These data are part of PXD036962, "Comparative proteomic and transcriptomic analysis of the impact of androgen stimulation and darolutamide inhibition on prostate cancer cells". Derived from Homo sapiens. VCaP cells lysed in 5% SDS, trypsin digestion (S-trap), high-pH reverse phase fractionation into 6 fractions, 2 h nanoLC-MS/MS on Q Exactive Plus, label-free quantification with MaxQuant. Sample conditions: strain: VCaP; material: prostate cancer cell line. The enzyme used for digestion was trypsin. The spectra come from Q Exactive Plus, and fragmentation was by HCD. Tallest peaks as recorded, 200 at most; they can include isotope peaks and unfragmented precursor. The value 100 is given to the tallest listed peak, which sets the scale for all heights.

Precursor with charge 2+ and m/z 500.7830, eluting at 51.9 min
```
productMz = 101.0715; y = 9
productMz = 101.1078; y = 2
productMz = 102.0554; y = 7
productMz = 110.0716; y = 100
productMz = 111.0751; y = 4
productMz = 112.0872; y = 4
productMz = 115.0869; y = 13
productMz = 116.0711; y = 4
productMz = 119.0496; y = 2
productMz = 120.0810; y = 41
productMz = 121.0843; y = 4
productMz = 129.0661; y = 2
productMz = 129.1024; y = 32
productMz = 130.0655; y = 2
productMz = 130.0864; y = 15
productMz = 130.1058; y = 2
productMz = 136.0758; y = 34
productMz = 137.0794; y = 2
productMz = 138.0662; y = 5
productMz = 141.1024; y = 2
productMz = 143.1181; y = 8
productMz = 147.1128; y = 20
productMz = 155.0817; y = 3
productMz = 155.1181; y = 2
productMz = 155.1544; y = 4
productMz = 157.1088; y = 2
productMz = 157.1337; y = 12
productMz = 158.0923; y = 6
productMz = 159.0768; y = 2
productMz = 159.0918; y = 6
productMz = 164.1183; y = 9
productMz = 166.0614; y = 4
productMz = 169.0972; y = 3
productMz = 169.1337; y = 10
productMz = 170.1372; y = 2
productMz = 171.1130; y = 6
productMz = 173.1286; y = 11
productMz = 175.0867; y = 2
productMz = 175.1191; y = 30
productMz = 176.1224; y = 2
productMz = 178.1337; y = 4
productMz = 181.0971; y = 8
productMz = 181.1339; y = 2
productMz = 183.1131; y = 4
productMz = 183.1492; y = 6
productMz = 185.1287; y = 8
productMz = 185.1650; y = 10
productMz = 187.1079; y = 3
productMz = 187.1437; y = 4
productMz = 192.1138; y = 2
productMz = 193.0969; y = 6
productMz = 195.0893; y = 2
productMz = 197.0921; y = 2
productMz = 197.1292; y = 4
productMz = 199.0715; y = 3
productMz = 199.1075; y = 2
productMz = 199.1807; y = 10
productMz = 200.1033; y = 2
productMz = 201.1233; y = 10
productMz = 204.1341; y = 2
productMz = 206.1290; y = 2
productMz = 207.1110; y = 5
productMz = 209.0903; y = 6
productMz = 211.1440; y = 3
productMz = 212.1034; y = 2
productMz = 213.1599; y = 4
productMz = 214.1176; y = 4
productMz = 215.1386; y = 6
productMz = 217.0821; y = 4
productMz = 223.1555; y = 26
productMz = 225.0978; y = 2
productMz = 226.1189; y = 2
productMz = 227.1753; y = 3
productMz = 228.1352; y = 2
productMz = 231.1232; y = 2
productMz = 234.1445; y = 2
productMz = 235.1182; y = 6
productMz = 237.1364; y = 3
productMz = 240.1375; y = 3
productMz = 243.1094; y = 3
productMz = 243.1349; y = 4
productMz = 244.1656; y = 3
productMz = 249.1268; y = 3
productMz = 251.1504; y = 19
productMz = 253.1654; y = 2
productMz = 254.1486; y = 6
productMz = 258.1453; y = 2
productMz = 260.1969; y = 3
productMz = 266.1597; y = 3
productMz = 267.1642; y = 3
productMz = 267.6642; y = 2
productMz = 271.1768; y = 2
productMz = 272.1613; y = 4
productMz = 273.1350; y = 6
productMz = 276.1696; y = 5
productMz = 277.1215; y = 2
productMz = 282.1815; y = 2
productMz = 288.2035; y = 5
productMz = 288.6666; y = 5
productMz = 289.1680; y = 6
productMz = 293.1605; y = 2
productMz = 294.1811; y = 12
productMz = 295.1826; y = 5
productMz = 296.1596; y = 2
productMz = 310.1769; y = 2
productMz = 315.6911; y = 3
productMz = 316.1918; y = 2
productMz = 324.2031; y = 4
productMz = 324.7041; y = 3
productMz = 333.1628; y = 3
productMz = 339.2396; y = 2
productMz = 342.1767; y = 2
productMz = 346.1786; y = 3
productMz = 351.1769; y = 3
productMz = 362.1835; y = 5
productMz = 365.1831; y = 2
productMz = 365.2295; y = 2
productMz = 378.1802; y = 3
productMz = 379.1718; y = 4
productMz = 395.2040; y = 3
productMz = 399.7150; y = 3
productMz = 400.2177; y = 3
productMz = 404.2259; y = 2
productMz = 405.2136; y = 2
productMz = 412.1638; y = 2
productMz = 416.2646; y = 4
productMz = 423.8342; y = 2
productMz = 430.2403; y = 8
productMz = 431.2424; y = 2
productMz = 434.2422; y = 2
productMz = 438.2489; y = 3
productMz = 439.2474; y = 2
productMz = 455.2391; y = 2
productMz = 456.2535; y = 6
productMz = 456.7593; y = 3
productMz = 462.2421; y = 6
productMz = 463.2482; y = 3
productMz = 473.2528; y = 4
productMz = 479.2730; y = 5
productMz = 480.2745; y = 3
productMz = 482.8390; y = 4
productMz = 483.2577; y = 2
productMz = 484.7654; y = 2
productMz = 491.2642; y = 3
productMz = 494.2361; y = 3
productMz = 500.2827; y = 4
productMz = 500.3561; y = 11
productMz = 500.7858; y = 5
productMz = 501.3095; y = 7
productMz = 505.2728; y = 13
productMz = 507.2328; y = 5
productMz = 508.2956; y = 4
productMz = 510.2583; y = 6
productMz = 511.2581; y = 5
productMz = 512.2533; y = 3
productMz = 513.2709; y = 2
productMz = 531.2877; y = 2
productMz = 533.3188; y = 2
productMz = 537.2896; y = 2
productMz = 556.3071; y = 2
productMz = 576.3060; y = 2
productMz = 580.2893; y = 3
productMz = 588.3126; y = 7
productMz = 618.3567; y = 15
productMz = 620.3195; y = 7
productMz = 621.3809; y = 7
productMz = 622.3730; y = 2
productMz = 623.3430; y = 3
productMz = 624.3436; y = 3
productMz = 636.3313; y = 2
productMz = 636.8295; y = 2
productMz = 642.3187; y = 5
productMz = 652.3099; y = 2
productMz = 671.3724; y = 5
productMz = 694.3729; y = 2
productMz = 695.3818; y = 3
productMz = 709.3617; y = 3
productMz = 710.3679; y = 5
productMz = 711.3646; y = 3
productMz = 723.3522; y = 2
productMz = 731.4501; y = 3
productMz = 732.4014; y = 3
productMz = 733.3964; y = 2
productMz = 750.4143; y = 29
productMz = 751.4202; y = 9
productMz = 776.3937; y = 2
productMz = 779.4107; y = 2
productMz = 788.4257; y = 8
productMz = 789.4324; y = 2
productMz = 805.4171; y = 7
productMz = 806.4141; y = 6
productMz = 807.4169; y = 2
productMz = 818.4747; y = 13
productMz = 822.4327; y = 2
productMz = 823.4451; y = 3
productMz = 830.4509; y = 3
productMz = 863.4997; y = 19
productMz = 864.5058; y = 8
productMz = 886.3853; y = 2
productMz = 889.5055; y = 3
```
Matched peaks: 102.0554 is E immonium | 110.0716 is H immonium | 111.0751 is H immonium+i | 112.0872 is R-NH3 immonium | 136.0758 is Y immonium | 137.0794 is Y immonium+i | 157.1088 is y1-H2O | 158.0923 is y1-NH3 | 175.1191 is y1 | 176.1224 is y1+i | 223.1555 is a2 | 251.1504 is b2 | 362.1835 is b3-H2O | 378.1802 is y3-NH3 | 395.2040 is y3 | 491.2642 is y4-NH3 | 500.7858 is precursor^2 | 732.4014 is y6-H2O | 750.4143 is y6 | 751.4202 is y6+i | 863.4997 is y7 | 864.5058 is y7+i
Leading candidate: HLEILGYR, 99%
Formula: C46H73N13O12 | Calculated mass: 999.5502 Da | Protein match: FAST kinase domain-containing protein 1, mitochondrial (FASTKD1, Q53R41) | Residues: 804-811 | Taxon: Homo sapiens | Measured neutral mass: 999.551 Da | Order not fixed by the main ion series: E3-L5, G6-Y7
Likely interfering peptide: KHVNPVQALSEFK, 3+, precursor 499.61. Ions: 147.1128 is y1 | 266.1597 is b2 | 294.1811 is y2 | 365.2295 is b3 | 479.2730 is b4 | 510.2583 is y4 | 623.3430 is y5 | 694.3729 is y6 | 822.4327 is y7